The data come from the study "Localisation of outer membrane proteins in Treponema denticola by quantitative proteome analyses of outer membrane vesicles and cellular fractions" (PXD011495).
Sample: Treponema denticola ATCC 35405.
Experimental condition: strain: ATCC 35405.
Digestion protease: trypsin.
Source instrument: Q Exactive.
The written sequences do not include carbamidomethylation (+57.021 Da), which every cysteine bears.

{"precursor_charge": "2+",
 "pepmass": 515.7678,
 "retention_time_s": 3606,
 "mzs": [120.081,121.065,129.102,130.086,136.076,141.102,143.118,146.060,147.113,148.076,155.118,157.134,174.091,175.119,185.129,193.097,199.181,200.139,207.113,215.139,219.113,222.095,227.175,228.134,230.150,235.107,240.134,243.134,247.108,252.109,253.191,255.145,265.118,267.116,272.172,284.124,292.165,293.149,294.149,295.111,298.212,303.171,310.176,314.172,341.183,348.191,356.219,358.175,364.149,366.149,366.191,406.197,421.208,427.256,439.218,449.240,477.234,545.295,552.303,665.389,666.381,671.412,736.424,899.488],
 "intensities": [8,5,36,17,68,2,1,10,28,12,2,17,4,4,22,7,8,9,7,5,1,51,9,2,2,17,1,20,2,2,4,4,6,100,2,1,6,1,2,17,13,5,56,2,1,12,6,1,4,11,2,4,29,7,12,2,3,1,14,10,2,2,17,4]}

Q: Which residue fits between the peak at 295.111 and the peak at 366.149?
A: Gap of 71.038 observed, consistent with residue mass 71.037 for alanine (A).

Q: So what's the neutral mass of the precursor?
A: That works out to 1029.521 Da: (m/z − 1.00728) × 2.

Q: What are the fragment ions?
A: 147.113 [y1+ +K]; 310.176 [y2+ +Y]; 439.218 [y3+ +E]; 552.303 [y4+ +I]; 665.389 [y5+ +L]; 736.424 [y6+ +A]; 899.488 [y7+ +Y]; 295.111 [b2+ +MY]; 366.149 [b3+ +A]; 129.102 [y1-H2O+]; 130.086 [y1-NH3+]; 292.165 [y2-H2O+]; 293.149 [y2-NH3+]; 421.208 [y3-H2O+]; 267.116 [a2+]; 157.134 [internal-AL-CO]; 185.129 [internal-AL]; 199.181 [internal-LI-CO]; 207.113 [internal-YA-CO]; 215.139 [internal-IE-CO]; 227.175 [internal-LI]; 235.107 [internal-YA]; 243.134 [internal-IE]; 298.212 [internal-ALI]; 348.191 [internal-YAL]; 356.219 [internal-LIE]; 406.197 [internal-IEY]; 427.256 [internal-ALIE]; 136.076 [imm. Y]

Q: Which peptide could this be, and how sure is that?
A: MYALIEYK - confident

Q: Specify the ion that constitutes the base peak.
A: m/z 267.116 is due to a2+, that is, the first 2 residues (MY), charge 1+, minus CO.

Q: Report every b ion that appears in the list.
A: b2 and b3.

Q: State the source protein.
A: Large ribosomal subunit protein bL21 (rplU, Q73LW1), residues 1 to 8.